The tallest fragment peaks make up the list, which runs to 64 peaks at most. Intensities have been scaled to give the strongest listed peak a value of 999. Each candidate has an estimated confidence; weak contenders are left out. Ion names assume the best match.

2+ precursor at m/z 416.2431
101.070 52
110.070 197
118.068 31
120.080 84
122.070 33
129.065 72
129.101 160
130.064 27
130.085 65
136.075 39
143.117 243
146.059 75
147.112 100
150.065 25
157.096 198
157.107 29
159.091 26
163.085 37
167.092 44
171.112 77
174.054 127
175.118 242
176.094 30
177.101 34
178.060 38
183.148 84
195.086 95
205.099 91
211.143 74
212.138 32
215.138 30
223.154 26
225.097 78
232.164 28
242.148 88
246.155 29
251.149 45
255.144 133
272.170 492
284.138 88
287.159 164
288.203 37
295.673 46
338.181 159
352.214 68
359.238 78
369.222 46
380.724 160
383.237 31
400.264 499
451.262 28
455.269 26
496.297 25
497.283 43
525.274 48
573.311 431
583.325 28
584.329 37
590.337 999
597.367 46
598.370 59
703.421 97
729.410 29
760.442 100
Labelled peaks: y(1) +R at 175.118; y(2) +P at 272.170; y(3) +K at 400.264; y(4) +W(kyn) at 590.337; y(4)(2+) at 295.673; y(5) +I at 703.421; y(5)(2+) at 352.214; y(6) +G at 760.442; y(6)(2+) at 380.724; b(2) +AG at 129.065; b(3) +I at 242.148; y(1)-H2O at 157.107; y(2)-NH3 at 255.144; y(3)-NH3 at 383.237; y(4)-NH3 at 573.311; y(4)-NH3(2+) at 287.159; a(2) at 101.070; int GI-CO at 143.117; int GI at 171.112; immonium W at 159.091
First choice: AGIW(kyn)KPR - 0.90
PTMs: oxidation to kynurenine on W4 | Molecular formula: C38H62N12O9 | Calculated mass: 830.4763 Da | Precursor error: -5.6 ppm | Matched intensity: 60% | Bonds covered: 6 of 6 | Source protein: chorismate mutase (Fjoh_0514, A5FML3)

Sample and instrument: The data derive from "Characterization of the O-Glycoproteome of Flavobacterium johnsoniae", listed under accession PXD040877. Sample species: Flavobacterium johnsoniae UW101. Sample details: strain: UW101; material: soluble fraction; extract: SDS-PAGE gel bands, trypsin digest. The proteins underwent trypsin digestion. The spectra were recorded on Orbitrap Fusion Lumos.